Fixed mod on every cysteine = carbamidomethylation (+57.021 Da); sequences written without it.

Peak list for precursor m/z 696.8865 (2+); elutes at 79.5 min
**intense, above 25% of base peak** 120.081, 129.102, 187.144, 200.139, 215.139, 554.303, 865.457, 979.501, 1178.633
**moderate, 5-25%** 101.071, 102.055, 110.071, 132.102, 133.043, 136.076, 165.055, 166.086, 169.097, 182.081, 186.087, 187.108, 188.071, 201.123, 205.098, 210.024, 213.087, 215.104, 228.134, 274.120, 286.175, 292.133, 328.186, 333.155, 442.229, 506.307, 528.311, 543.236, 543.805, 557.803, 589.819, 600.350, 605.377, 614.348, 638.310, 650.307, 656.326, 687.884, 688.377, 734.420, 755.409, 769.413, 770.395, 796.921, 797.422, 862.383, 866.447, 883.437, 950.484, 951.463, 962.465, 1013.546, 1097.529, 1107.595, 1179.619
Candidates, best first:
1. TLAKNMEVRAIF (prob. 0.99)
Chemical formula: C62H105N17O17S
Monoisotopic mass: 1391.7595 Da
Cleavages seen: 9 of 11
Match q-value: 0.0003
Source protein: 2',3'-cyclic-nucleotide 3'-phosphodiesterase (CNP, P09543)
Position in protein: 383-394
Interpreted peaks: {"y(1)+": 166.09, "y(4)+": 506.31, "y(5)+": 605.38, "y(6)+": 734.42, "y(7)+": 865.46, "y(8)+": 979.50, "y(9)+": 1107.60, "y(9)++": 554.30, "y(10)+": 1178.63, "y(10)++": 589.82, "b(2)+": 215.14, "b(3)+": 286.18, "b(5)+": 528.31, "b(10)++": 557.80, "b(11)++": 614.35, "y(8)-NH3+": 962.47, "a(2)+": 187.14, "p-H2O++": 687.88, "p-NH3++": 688.38, "int. AK": 200.14, "imm(E)": 102.06, "imm(F)": 120.08}

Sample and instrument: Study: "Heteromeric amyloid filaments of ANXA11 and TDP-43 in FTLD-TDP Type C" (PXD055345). The sample was taken from Homo sapiens. The protease here was chymotrypsin. Measured on Q Exactive Plus (HCD).